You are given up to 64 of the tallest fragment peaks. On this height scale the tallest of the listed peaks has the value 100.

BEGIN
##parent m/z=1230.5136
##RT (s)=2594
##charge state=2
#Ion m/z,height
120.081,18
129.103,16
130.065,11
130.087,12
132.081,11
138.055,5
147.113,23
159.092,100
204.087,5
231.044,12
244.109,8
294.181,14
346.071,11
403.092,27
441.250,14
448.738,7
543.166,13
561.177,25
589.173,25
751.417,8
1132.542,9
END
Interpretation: C(pyrocam)SDGWSSDATTLDEHGAM(ox)VFFK [very weak, 35%]
Peak assignments:
159.09 immonium W
403.09 b4
561.18 a5
589.17 b5
147.11 y1
120.08 immonium F
129.10 y1-H2O
441.25 y3
294.18 y2
231.04 b2
130.09 y1-NH3
346.07 b3
1132.54 y10-CH4SO
751.42 y7-CH4SO
244.11 int. GW

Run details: The biological source of the sample is Equus caballus. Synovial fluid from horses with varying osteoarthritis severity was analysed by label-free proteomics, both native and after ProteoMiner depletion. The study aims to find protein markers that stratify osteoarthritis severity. Conditions of this sample: material: synovial fluid; extract: native (no depletion). Proteolytic enzyme: trypsin. The instrument was Q Exactive.